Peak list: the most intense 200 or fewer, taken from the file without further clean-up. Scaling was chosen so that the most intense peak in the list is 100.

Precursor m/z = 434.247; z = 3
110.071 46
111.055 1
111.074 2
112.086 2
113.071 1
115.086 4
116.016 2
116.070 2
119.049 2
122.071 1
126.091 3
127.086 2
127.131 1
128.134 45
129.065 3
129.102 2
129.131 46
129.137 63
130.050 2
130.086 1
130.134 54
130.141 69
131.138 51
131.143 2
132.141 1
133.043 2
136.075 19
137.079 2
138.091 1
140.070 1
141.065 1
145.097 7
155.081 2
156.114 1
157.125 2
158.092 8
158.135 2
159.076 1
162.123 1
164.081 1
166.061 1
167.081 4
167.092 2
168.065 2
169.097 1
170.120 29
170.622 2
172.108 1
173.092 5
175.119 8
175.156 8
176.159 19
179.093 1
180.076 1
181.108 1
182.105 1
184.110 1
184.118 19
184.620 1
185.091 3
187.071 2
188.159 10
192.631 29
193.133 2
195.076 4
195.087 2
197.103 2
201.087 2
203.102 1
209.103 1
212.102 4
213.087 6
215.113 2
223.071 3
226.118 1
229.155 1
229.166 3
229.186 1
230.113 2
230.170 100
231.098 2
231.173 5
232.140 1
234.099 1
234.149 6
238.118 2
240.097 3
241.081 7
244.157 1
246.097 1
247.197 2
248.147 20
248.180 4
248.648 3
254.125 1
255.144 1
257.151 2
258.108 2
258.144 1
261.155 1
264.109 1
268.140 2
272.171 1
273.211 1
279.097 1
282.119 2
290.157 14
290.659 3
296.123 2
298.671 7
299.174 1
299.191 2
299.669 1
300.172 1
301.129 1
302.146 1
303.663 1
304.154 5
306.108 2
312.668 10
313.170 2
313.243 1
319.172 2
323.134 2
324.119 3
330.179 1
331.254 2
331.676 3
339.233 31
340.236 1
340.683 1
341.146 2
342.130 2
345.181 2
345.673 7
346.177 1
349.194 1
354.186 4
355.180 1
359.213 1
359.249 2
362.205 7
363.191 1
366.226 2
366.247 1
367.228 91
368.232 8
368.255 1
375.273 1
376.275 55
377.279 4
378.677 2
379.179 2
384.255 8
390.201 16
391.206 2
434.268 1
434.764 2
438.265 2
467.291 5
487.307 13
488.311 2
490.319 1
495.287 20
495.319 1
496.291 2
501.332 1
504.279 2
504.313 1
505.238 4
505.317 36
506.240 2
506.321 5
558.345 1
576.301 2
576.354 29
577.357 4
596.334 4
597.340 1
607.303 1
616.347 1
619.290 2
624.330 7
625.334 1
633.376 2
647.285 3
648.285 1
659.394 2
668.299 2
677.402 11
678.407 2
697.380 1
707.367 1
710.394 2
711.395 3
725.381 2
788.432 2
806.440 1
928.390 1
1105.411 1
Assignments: {"376.275": "y1 +K(+229.16)", "505.317": "y2 +E", "576.354": "y3 +A", "677.402": "y4 +T", "806.440": "y5 +E", "367.228": "b1 +(+229.16)-H", "184.118": "b1(2+)", "495.287": "b2 +Q", "248.147": "b2(2+)", "624.330": "b3 +E", "312.668": "b3(2+)", "725.381": "b4 +T", "363.191": "b4(2+)", "359.249": "y1-NH3", "487.307": "y2-H2O", "244.157": "y2-H2O(2+)", "558.345": "y3-H2O", "659.394": "y4-H2O", "788.432": "y5-H2O", "607.303": "b3-NH3", "303.663": "b3-H2O(2+)", "304.154": "b3-NH3(2+)", "707.367": "b4-H2O", "354.186": "b4-H2O(2+)", "390.201": "b5-NH3(2+)", "339.233": "a1", "467.291": "a2", "596.334": "a3", "697.380": "a4", "145.097": "int TA-CO", "155.081": "int TA-H2O", "173.092": "int TA", "201.087": "int AE", "203.102": "int ET-CO", "213.087": "int ET-H2O", "230.113": "int QE-CO", "231.098": "int ET", "240.097": "int QE-H2O", "258.108": "int QE", "110.071": "imm(H)", "230.170": "intact tag", "127.131": "tag reporter", "128.134": "tag reporter", "129.131": "tag reporter", "129.137": "tag reporter", "130.134": "tag reporter", "130.141": "tag reporter", "131.138": "tag reporter", "131.143": "tag reporter", "111.074": "imm(H) iso1", "132.141": "tag reporter iso1", "184.620": "b1(2+) iso1", "231.173": "intact tag iso1", "248.648": "b2(2+) iso1", "313.170": "b3(2+) iso1", "340.236": "a1 iso1", "368.232": "b1 iso1", "377.279": "y1 iso1", "488.311": "y2-H2O iso1", "496.291": "b2 iso1", "506.321": "y2 iso1", "577.357": "y3 iso1", "597.340": "a3 iso1", "625.334": "b3 iso1", "678.407": "y4 iso1"}
Sequences that fit:
1. (+229.16)-HQETAEK(+229.16) (near certain)
Modified residues: a TMT 6/10/11-plex tag on the N-terminus and a TMT 6/10/11-plex tag on K7; Molecular formula: C50[13C]8H95N13[15N]2O18; Theoretical neutral mass: 1299.7189 Da; Matched intensity: 71%; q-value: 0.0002; From protein: Follistatin-related protein 1 (FSTL1, Q12841); Species: Homo sapiens; Residues the ladder does not order: none

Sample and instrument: The sample under study is from Homo sapiens. Sample details: strain: KKU-100; material: biliary tract cancer cells; extract: whole proteome. Protease used: trypsin. Data were collected on Q Exactive.